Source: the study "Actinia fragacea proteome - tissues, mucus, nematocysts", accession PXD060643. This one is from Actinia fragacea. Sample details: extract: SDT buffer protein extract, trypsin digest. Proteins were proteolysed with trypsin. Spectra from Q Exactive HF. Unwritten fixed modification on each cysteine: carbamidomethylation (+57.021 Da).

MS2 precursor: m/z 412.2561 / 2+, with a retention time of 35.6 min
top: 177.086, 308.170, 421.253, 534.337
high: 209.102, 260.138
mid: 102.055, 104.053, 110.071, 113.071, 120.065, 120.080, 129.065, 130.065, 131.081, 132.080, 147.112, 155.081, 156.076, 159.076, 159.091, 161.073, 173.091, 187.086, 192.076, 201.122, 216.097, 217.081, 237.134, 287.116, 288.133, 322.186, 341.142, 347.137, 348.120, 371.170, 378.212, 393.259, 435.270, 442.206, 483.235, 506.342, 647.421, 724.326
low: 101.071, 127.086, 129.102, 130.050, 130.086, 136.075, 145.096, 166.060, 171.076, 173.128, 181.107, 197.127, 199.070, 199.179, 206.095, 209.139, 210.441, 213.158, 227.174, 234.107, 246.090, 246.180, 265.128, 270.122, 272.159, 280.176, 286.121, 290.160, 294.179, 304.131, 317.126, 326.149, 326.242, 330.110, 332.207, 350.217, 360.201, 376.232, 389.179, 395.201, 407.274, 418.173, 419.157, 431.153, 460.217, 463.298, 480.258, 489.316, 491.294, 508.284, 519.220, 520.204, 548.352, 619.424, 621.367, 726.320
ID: AHVILISA
Certainty: fairly confident
Close rivals: nothing close
Calculated mass: 822.4963 Da
Explained intensity: 52%
Source protein: Guanylate cyclase (LOC116296150, A0A6P8HXB2)
Precursor neutral mass: 822.498 Da
Explained peaks: 177.09 -> y2 | 209.10 -> b2 | 308.17 -> b3 | 421.25 -> b4 | 534.34 -> b5 | 647.42 -> b6 | 159.08 -> y2-H2O | 272.16 -> y3-H2O | 290.16 -> b3-H2O | 181.11 -> a2 | 280.18 -> a3 | 393.26 -> a4 | 506.34 -> a5 | 619.42 -> a6 | 173.13 -> internal-IS-CO | 199.18 -> internal-IL-CO | 201.12 -> internal-IS | 209.14 -> internal-HV-CO | 213.16 -> internal-VI | 227.17 -> internal-IL | 237.13 -> internal-HV | 326.24 -> internal-VIL | 350.22 -> internal-HVI | 463.30 -> internal-HVIL | 110.07 -> imm H